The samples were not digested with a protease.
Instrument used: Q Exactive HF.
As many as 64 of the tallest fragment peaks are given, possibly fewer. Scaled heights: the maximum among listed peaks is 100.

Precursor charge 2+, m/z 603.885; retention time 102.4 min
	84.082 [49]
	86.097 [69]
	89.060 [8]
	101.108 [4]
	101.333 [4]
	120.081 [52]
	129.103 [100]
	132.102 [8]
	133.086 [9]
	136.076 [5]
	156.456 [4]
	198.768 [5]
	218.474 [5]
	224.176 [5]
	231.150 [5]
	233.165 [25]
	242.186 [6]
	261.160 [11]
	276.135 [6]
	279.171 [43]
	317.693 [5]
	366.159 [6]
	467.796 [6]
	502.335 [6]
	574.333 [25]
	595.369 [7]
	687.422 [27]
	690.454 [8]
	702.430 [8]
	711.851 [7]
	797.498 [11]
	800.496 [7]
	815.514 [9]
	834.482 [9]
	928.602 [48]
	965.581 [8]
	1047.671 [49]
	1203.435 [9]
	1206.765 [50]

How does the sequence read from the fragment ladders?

At charge 2+, a precursor m/z of 603.885 gives a neutral mass of 1205.755 Da.

The y-ion series, read from the C-terminus, with a start of 19.018 (water plus a proton):
y1 132.102: +113.084 = L/I
y2 279.171: +147.069 = F
y ion 690.454: +411.283 = an unassigned stretch
y ion 965.581: +275.127 = a gap that may be F + Q, or K + M(+15.99) (this step gives no order)
Last y -> MH+ (whole peptide): 241.18 = a gap that may be K + L/I (this step gives no order)

b ladder, read from the N-terminal end, beginning with a proton (1.007):
b2 242.186: +241.179 = a gap that may be K + L/I (this step gives no order)
b ion 574.333: +332.147 = an unassigned stretch
b ion 702.430: +128.097 = K
b ion 815.514: +113.084 = L/I
b ion 928.602: +113.088 = L/I
Step from the last b ion to MH+ less water: 260.15 = a gap that may be F + L/I (this step gives no order)

The complement of y 690.454 lies 57.02 from b 574.333: G

These steps get as far as (241.179 Da)(275.127 Da)GKLLFL, leaving the gaps open. L = Leu or Ile.

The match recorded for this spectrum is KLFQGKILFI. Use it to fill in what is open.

Gap 241.179 -> KL (241.179)
Gap 275.127 -> FQ (275.127)
The whole peptide comes to 1205.754 Da, against 1205.755 measured.

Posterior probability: 0.99
Fragment matches: {"84.08": "imm(K-17)", "86.10": "imm(L/I)", "101.11": "a1", "120.08": "imm(F)", "132.10": "y1", "224.18": "b2-18", "242.19": "b2", "261.16": "y2-18", "276.14": "int. FQ", "279.17": "y2", "502.34": "int. KILF", "574.33": "b5", "595.37": "p-17(2+)", "690.45": "y6", "702.43": "b6", "797.50": "b7-18", "815.51": "b7", "928.60": "b8", "965.58": "y8", "1206.77": "p"}